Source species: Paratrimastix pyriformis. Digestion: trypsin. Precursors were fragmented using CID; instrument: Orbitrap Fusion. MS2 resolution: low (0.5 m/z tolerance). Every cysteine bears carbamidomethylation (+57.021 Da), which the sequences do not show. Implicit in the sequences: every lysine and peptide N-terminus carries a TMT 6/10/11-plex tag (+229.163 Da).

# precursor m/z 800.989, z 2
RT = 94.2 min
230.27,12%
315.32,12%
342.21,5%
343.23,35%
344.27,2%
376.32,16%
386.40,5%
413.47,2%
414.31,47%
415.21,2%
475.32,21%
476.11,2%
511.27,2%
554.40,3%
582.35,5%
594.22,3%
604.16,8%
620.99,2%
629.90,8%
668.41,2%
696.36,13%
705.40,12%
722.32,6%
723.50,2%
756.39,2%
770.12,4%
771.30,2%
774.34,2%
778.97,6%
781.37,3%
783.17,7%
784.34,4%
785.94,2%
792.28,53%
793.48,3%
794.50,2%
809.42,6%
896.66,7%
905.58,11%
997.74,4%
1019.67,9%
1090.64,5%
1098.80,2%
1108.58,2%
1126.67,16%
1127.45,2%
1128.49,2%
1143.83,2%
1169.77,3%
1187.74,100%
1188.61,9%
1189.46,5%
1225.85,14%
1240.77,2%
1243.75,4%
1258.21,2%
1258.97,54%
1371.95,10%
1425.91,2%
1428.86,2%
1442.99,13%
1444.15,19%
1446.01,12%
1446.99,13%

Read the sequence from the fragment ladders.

In neutral form, the 2+ precursor at m/z 800.989 has a mass of 1599.963 Da.

For the y series, read from the C-terminus and start from water plus a proton (19.018):
y1 376.32: +357.30 = K(+229.16)
y2 475.32: +99.00 = V
y4 705.40: +230.08 = a gap, perhaps D + D, or E + T, or M + V
y6 905.58: +200.18 = a gap, perhaps A + E, or L/I + S, or T + V
y7 1019.67: +114.09 = N
y8 1090.64: +70.97 = A
y9 1187.74: +97.10 = P
y10 1258.97: +71.23 = A
Step from the last y ion to MH+: 342.00 = L/I with the terminal +229.16

b ladder, read from the N-terminal end, beginning with a proton (1.007):
b1 343.23: +342.22 = L/I with the terminal +229.16
b2 414.31: +71.08 = A
b4 582.35: +168.04 = a gap, perhaps A + P
b5 696.36: +114.01 = N
b6 809.42: +113.06 = L/I
b7 896.66: +87.24 = S
b8 997.74: +101.08 = T
b9 1126.67: +128.93 = E
b10 1225.85: +99.18 = V
Step from the final b ion to the whole peptide (MH+ - H2O): 357.11 = K(+229.16)

Answer: the peptide is IAPANLSTEVK, with calculated mass 1599.960 Da. The ladders do not distinguish L from I.

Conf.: 99%
Fragment ions: 315.32 a1 | 343.23 b1 | 376.32 y1 | 386.40 a2 | 414.31 b2 | 415.21 b2 isotope | 475.32 y2 | 554.40 a4 | 582.35 b4 | 629.90 y10++ | 696.36 b5 | 705.40 y4 | 792.28 precursor-H2O++ | 809.42 b6 | 896.66 b7 | 905.58 y6 | 997.74 b8 | 1019.67 y7 | 1090.64 y8 | 1108.58 b9-H2O | 1126.67 b9 | 1169.77 y9-H2O | 1187.74 y9 | 1188.61 y9 isotope | 1225.85 b10 | 1240.77 y10-H2O | 1258.97 y10